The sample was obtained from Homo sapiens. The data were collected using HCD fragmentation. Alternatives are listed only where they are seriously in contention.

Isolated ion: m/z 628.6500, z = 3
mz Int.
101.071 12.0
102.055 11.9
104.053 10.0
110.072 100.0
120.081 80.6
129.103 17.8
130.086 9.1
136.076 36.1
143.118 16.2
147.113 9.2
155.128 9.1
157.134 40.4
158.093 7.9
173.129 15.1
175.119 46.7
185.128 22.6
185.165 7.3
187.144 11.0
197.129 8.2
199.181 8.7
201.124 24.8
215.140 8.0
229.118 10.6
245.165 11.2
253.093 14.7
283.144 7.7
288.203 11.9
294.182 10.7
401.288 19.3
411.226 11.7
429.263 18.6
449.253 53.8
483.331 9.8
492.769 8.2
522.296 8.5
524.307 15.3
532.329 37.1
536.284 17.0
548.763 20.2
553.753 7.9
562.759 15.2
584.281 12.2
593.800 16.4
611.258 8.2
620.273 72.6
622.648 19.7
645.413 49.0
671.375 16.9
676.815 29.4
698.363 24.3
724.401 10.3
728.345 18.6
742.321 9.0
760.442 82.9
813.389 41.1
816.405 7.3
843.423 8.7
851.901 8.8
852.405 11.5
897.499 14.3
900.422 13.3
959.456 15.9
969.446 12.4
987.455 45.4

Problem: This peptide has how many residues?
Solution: The peptide has 16 residues.

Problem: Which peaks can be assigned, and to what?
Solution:
  175.119 y(1) +R
  288.203 y(2) +L
  401.288 y(3) +L
  532.329 y(4) +M
  645.413 y(5) +L
  760.442 y(6) +D
  897.499 y(7) +H
  449.253 y(7)++
  492.769 y(8)++ +S
  536.284 y(9)++ +S
  593.800 y(10)++ +D
  201.124 b(2) +SL
  987.455 b(9)
  562.759 b(10)++ +H
  620.273 b(11)++ +D
  676.815 b(12)++ +L
  742.321 b(13)++ +M
  158.093 y(1)-NH3
  553.753 b(10)-H2O++
  611.258 b(11)-H2O++
  173.129 a(2)
  622.648 precursor-H2O+++
  229.118 DL internal
  253.093 HD internal
  102.055 immonium E
  104.053 immonium M
  110.072 immonium H

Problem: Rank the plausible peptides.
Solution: SLRPDEDSSHDLMLLR
Confidence: firm, 99%

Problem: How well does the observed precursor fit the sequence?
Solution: Computed m/z 628.6475, giving +4.0 ppm error.